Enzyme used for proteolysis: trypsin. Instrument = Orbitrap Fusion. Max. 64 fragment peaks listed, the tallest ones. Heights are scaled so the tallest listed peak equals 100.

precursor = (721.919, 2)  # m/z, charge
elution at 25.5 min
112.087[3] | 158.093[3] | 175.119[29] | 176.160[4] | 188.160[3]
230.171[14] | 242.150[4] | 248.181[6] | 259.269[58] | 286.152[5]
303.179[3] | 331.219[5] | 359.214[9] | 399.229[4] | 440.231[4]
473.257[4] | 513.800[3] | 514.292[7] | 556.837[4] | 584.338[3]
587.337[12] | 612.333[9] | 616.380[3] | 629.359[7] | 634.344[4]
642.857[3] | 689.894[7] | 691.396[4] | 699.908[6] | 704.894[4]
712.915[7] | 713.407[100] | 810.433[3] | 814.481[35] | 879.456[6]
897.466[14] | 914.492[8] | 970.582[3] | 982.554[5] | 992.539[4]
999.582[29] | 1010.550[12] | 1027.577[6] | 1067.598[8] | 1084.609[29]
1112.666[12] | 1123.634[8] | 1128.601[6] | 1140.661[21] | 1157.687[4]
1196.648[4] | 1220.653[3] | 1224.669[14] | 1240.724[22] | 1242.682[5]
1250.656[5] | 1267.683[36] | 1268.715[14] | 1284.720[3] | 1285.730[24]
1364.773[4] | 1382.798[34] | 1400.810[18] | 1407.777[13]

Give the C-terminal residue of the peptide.
That is arginine (R).

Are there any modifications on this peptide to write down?
Yes, namely a TMT 6/10/11-plex tag on the N-terminus.

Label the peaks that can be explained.
y1 +R = 175.119 | y2 +Q = 303.179 | y5 +SII = 616.380 | y7 +PT = 814.481 | y8 +R = 970.582 | b1 +(tmt)-E = 359.214 | b2 +N = 473.257 | b3 +R = 629.359 | b6 +PTS = 914.492 | b7 +I = 1027.577 | b7++ = 514.292 | b8 +I = 1140.661 | b9 +Q = 1268.715 | y1-NH3 = 158.093 | y2-NH3 = 286.152 | y9-NH3 = 1067.598 | b3-NH3 = 612.333 | b5-NH3 = 810.433 | b6-NH3 = 897.466 | b7-NH3 = 1010.550 | b8-NH3 = 1123.634 | a1 = 331.219 | a7 = 999.582 | a8 = 1112.666 | a9 = 1240.724 | p-H2O++ = 712.915 | p-NH3++ = 713.407 | internal IQ = 242.150 | imm R-NH3 = 112.087 | intact tag = 230.171

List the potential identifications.
(tmt)-ENRPTSIIQR (99%)

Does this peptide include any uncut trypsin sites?
No missed cleavages.

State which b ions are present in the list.
b1, b2, b3, b6, b7, b8 and b9.

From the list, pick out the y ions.
y1, y2, y5, y7 and y8.